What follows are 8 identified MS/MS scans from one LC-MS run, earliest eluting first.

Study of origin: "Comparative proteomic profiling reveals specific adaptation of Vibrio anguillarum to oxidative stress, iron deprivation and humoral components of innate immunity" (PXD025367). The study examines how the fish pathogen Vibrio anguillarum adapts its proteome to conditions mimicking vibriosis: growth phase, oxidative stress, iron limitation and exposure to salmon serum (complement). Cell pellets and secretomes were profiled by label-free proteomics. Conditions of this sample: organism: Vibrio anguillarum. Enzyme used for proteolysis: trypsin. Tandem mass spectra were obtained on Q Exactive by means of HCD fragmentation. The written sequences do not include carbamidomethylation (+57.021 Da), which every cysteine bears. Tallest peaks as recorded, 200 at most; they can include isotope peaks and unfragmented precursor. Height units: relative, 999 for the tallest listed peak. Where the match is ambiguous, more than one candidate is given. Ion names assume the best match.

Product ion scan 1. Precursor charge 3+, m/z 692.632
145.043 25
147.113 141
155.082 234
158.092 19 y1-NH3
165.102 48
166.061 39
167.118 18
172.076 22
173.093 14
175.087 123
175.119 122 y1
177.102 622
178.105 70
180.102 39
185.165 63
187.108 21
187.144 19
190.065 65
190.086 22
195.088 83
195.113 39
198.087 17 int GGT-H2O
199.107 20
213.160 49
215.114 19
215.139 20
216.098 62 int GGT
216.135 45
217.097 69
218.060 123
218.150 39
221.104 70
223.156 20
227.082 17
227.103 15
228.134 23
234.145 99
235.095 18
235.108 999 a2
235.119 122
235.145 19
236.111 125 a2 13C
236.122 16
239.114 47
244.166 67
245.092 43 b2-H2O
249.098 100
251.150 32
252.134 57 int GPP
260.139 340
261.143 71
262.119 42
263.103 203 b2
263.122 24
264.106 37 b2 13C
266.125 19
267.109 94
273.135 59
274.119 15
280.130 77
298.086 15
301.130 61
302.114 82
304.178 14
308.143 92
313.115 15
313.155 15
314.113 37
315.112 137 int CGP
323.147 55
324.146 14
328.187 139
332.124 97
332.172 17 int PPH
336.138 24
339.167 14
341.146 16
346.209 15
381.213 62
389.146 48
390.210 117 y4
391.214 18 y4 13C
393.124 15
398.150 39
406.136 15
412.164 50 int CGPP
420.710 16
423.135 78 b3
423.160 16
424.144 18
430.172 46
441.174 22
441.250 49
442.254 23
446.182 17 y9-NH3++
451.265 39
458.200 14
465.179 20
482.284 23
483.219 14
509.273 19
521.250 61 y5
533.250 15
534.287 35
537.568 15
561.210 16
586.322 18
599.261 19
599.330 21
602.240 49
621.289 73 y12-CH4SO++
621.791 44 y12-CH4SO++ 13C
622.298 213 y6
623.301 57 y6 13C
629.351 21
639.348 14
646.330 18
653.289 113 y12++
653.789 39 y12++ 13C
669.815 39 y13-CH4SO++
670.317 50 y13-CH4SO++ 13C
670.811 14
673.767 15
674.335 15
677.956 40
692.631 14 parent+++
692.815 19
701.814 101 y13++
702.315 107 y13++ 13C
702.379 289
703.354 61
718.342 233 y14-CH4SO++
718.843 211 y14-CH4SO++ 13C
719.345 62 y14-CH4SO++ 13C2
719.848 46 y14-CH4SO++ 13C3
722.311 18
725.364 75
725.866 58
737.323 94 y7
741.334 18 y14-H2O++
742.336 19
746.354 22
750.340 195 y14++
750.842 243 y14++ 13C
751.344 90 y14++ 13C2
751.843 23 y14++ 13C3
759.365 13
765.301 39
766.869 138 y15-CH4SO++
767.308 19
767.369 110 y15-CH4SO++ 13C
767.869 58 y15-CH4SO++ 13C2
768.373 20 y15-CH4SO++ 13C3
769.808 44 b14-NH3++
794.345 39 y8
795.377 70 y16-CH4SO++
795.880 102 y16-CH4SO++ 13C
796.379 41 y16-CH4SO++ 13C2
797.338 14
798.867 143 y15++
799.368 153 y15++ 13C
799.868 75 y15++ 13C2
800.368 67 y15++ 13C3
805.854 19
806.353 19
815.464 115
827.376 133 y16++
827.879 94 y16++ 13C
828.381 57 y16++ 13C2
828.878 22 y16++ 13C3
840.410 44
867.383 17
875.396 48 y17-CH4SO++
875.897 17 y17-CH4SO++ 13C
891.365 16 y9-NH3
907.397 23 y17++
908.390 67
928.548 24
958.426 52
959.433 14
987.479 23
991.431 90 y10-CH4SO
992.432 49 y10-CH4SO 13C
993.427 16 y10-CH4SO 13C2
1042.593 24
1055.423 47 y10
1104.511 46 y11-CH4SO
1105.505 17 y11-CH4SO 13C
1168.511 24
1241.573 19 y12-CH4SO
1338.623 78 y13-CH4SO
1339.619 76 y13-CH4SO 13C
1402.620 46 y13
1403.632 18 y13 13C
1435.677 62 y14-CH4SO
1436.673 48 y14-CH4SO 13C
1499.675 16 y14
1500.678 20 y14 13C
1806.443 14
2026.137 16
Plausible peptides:
* DFCGPPPHLM[Oxidation]NGDTMGGTR [confident]
PTMs: oxidation on M10; Share of listed intensity explained: 51%; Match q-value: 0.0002

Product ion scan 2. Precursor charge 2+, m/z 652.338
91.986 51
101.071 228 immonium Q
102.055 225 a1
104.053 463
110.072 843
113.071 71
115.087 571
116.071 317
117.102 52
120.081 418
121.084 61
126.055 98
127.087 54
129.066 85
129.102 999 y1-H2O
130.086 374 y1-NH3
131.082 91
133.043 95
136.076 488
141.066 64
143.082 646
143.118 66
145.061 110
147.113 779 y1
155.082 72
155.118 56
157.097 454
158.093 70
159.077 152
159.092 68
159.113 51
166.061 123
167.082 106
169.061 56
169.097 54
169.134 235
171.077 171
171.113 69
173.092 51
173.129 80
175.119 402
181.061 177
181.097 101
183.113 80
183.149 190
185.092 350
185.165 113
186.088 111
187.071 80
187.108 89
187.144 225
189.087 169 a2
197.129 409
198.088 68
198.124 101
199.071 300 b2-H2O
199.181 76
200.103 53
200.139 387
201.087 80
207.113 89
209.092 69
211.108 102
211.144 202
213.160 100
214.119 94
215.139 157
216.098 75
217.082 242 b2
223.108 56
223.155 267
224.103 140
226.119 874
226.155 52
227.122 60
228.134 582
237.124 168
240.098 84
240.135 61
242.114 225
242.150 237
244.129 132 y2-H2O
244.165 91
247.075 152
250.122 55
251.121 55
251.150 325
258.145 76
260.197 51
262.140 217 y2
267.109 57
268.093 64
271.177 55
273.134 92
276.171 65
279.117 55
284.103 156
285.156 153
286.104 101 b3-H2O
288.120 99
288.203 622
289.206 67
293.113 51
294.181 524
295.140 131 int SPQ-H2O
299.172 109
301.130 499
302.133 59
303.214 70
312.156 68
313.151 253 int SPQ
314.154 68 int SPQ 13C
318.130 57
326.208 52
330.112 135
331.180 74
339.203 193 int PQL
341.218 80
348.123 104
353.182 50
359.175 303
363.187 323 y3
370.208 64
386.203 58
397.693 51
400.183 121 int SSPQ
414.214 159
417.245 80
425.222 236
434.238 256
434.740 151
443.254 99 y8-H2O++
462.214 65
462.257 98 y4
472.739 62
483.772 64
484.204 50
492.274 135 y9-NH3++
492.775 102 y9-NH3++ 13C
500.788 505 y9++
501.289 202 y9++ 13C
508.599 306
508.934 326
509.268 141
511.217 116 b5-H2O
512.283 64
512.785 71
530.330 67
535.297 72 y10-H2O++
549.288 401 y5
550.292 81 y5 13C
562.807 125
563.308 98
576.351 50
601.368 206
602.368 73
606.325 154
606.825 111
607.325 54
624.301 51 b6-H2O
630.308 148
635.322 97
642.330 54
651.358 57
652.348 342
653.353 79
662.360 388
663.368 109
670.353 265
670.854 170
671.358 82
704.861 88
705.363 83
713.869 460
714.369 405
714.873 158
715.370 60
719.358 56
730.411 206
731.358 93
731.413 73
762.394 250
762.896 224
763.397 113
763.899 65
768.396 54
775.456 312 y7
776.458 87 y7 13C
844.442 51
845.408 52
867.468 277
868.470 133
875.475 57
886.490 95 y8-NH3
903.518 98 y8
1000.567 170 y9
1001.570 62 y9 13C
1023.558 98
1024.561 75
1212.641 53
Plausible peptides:
* ESSPQLLSVTDK [probable]
PTMs: none; Share of listed intensity explained: 23%; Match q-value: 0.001

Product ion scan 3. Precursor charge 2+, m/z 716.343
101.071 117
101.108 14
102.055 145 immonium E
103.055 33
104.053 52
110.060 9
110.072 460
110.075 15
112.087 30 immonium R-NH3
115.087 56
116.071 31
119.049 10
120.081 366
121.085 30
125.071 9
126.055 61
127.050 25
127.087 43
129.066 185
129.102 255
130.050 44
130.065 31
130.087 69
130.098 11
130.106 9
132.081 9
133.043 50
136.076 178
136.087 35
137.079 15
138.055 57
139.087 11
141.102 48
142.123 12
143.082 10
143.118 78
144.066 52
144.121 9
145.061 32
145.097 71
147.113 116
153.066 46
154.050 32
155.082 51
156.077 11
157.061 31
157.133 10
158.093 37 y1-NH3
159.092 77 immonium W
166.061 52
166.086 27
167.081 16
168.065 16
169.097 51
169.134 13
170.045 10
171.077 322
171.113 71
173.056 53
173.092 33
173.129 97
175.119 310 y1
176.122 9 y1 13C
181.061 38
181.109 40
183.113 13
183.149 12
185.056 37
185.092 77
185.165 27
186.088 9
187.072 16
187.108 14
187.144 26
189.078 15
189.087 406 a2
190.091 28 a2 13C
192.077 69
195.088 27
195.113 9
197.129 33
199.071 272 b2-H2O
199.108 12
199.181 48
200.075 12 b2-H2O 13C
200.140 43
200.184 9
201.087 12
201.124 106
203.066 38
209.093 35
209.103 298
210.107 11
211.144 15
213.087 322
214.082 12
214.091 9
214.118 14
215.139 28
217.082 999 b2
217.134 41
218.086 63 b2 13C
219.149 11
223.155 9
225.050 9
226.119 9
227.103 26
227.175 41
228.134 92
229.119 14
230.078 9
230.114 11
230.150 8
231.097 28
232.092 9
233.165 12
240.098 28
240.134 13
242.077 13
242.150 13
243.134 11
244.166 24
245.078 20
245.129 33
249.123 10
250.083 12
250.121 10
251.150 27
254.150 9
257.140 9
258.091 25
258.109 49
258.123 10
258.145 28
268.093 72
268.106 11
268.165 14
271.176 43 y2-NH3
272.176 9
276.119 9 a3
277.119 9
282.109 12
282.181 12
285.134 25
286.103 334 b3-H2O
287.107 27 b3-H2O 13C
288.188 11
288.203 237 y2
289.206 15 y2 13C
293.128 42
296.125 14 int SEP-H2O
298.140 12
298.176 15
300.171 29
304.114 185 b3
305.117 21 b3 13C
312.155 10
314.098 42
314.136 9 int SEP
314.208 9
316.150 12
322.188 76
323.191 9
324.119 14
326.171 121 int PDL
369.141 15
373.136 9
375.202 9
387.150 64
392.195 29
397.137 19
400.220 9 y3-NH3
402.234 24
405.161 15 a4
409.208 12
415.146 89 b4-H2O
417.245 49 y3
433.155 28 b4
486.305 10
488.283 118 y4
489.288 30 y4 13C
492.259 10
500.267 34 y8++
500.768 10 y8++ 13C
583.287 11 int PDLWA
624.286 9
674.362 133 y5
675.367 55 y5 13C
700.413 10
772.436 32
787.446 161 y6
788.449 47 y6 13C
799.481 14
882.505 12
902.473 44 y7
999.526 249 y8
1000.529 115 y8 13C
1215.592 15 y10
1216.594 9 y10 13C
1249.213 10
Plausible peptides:
* TDSEPDLWAELR [confident]
PTMs: none; Share of listed intensity explained: 41%; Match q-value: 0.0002

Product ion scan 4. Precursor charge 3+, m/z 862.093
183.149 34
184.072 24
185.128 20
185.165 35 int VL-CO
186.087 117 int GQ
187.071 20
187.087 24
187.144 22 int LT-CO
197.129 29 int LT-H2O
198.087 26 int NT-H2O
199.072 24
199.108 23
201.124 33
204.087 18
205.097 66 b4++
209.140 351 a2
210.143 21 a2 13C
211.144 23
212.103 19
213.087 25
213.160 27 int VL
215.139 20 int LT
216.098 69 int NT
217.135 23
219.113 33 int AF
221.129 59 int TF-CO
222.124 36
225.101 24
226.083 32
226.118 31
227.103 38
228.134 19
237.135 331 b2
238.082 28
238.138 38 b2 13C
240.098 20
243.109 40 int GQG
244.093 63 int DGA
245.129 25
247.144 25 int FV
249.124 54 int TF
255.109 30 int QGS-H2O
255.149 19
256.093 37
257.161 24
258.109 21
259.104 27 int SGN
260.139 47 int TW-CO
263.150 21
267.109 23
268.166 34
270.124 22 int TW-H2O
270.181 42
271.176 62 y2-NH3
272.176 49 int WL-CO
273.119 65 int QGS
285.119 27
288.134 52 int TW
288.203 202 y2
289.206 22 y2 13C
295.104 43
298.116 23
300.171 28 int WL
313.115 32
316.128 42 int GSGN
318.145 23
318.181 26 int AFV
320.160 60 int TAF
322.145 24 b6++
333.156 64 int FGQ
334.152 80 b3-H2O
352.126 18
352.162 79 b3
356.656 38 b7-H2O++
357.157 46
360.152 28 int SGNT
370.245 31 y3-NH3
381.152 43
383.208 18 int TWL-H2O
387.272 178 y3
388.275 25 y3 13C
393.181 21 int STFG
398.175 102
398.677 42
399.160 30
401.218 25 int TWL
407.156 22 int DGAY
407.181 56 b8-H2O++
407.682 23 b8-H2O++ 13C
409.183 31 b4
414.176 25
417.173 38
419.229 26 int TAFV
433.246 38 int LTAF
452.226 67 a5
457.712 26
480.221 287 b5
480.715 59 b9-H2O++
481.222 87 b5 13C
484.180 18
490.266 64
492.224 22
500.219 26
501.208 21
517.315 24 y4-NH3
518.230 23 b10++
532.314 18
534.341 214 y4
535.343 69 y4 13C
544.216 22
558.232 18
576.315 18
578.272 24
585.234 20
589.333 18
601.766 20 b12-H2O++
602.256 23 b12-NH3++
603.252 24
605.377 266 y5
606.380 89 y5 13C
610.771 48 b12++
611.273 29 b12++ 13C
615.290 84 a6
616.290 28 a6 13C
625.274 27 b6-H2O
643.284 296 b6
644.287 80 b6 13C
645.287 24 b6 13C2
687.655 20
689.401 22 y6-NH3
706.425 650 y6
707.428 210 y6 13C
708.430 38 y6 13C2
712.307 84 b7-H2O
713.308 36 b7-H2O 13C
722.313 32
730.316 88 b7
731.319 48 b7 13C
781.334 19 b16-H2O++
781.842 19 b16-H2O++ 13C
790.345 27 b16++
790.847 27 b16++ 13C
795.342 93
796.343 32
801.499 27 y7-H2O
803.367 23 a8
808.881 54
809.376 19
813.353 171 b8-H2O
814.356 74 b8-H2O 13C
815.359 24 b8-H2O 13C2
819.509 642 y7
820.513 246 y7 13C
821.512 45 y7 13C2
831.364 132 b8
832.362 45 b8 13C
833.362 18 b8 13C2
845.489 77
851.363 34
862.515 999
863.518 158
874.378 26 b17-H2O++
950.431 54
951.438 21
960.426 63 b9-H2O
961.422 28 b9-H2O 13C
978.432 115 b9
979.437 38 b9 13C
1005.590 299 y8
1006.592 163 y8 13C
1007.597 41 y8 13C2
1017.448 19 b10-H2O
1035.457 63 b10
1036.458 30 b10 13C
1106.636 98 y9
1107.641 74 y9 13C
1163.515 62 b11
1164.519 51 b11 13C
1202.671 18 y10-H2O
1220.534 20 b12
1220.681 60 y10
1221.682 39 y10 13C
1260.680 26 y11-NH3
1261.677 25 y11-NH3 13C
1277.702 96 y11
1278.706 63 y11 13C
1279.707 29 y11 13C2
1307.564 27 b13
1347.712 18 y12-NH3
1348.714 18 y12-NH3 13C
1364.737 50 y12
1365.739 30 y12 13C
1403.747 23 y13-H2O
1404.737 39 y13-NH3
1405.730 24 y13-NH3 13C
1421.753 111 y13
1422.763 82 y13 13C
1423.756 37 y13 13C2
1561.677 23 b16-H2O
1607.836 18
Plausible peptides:
* HVDGAYSTFGQGSGNTWLTAFVLR [confident]
PTMs: none; Share of listed intensity explained: 75%; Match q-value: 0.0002

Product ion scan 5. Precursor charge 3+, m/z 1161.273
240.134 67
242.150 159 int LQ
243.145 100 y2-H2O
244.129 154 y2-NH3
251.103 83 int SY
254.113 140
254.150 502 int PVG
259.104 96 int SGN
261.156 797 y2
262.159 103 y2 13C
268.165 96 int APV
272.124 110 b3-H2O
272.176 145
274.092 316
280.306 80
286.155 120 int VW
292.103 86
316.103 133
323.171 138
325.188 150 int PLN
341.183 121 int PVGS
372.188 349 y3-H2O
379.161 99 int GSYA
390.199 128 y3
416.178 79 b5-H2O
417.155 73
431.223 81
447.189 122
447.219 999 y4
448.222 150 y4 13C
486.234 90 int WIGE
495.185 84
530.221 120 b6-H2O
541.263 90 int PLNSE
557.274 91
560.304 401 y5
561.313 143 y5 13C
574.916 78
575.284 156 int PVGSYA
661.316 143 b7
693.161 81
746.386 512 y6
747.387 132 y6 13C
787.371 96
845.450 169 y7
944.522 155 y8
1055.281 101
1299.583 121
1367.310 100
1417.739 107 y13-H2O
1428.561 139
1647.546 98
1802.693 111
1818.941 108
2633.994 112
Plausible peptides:
* TTSSGNILQLSHPLNSEAPVGSYAIVVWIGENK [probable]
PTMs: none; Share of listed intensity explained: 71%; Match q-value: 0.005

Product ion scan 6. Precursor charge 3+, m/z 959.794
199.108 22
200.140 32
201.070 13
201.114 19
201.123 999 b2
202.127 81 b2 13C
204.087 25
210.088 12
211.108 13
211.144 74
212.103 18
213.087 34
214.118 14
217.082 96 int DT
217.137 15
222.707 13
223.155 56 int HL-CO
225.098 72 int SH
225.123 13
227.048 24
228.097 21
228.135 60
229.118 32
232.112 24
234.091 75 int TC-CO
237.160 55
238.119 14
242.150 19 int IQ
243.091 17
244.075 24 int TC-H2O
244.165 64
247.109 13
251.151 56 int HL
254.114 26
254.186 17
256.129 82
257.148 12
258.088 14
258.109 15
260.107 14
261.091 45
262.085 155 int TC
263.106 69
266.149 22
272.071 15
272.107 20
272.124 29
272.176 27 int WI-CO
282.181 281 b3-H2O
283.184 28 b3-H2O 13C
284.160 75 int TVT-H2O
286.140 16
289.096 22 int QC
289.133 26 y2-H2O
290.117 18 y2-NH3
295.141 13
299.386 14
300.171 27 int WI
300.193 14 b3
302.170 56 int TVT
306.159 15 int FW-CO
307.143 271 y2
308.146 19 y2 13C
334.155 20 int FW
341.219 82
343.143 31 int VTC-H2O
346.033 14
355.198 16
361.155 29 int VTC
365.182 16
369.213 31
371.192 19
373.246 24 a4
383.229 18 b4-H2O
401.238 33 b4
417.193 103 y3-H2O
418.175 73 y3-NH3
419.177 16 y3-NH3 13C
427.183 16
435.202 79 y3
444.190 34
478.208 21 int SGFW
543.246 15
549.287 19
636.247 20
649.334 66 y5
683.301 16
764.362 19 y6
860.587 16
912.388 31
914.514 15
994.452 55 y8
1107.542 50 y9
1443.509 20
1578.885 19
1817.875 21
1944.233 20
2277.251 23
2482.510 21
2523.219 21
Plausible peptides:
* VTVTCTSGFWIFFSHLTEDTIQCK [probable]
PTMs: only the fixed ones; Share of listed intensity explained: 67%; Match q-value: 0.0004

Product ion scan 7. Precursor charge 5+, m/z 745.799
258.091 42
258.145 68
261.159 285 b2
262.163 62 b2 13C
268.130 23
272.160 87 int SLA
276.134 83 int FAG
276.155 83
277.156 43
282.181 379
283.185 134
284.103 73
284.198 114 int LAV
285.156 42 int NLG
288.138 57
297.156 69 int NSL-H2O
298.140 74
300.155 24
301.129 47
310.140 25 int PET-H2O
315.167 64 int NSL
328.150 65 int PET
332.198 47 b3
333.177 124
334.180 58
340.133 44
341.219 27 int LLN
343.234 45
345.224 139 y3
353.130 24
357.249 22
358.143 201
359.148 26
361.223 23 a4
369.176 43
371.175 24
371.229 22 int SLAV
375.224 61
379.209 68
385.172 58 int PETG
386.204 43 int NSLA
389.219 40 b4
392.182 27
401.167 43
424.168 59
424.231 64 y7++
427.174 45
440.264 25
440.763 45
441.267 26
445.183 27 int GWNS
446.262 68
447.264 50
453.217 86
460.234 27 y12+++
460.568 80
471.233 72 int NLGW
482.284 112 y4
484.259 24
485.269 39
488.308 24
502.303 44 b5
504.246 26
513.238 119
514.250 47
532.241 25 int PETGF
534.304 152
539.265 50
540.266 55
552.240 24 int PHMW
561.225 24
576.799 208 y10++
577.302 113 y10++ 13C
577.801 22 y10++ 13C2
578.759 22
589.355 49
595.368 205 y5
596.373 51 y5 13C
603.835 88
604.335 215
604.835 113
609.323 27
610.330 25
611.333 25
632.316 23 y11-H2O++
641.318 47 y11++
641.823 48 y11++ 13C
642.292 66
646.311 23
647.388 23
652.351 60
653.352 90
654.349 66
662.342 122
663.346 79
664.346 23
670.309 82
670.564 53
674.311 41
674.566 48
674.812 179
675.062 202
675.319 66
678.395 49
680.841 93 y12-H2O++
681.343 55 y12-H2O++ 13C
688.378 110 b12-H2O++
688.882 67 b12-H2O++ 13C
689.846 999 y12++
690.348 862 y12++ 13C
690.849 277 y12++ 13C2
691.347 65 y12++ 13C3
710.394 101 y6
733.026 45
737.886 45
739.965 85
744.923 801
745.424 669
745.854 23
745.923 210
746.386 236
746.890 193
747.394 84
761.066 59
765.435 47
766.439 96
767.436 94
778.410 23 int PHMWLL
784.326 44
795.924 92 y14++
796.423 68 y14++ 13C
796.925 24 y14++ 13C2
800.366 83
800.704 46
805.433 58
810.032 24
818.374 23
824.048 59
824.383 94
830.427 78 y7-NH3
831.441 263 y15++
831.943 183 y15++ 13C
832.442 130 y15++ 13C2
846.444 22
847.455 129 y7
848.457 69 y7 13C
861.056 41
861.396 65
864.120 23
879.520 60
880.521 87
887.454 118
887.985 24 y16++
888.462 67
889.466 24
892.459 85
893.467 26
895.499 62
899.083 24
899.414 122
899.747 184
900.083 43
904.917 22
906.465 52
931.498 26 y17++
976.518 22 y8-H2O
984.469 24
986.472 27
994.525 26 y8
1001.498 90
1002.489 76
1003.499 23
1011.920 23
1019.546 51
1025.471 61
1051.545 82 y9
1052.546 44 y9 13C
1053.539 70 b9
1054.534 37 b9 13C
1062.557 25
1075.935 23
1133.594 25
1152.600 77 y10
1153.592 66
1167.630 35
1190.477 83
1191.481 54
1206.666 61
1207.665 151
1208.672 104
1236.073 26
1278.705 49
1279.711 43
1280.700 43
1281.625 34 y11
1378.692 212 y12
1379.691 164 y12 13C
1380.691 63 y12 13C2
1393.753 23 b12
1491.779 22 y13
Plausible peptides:
* LFAGLPHMWLLNLGWNSLAVLPETGFHDLHGLR [confident]
PTMs: none; Share of listed intensity explained: 41%; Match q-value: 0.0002

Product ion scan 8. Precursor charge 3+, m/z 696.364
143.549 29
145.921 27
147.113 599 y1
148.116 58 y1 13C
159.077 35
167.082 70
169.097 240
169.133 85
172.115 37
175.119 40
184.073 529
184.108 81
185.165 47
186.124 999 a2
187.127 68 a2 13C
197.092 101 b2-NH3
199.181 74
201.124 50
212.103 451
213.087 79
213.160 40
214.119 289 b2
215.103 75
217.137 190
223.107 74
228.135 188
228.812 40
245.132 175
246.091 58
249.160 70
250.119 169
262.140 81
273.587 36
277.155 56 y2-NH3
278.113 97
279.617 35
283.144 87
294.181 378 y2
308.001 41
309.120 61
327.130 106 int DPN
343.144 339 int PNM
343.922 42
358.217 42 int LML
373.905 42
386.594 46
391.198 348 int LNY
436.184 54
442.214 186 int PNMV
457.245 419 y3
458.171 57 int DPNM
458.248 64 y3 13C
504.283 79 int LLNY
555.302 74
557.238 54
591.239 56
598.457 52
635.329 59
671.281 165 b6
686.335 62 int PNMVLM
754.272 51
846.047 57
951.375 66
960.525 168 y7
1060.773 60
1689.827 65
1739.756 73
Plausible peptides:
* NVDPNMVLMLLNYLYFK [probable]
PTMs: none; Share of listed intensity explained: 52%; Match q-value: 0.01